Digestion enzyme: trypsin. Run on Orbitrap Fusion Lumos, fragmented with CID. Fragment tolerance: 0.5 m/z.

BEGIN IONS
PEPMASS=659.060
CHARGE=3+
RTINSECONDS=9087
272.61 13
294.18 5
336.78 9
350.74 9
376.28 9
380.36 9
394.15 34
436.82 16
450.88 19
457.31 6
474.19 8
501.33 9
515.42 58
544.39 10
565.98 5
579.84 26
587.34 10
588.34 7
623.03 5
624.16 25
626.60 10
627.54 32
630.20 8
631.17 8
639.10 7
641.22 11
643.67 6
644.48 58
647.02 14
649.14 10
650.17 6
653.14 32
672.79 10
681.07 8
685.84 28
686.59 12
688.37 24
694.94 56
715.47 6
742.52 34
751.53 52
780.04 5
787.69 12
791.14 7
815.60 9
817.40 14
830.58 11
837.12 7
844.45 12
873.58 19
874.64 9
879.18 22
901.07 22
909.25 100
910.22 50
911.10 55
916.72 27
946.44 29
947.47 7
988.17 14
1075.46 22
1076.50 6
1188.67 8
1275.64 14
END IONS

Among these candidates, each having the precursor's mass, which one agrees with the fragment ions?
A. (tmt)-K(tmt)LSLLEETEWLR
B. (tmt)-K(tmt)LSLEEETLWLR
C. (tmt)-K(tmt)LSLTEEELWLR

Answer: B

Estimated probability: 0.99
Interpreted peaks: {"350.74": "b2++", "394.15": "b3++", "450.88": "b4++", "457.31": "y3-NH3", "515.42": "b5++", "579.84": "b6++", "587.34": "y4", "644.48": "b7++", "653.14": "prec-H2O+++", "685.84": "b8-H2O++ or y11-H2O++", "688.37": "y5", "694.94": "y11++ or b8++", "742.52": "b9-H2O++", "751.53": "b9++", "817.40": "y6", "844.45": "b10++", "901.07": "b11++", "946.44": "y7", "947.47": "y7 isotope", "1075.46": "y8", "1076.50": "y8 isotope", "1188.67": "y9", "1275.64": "y10"}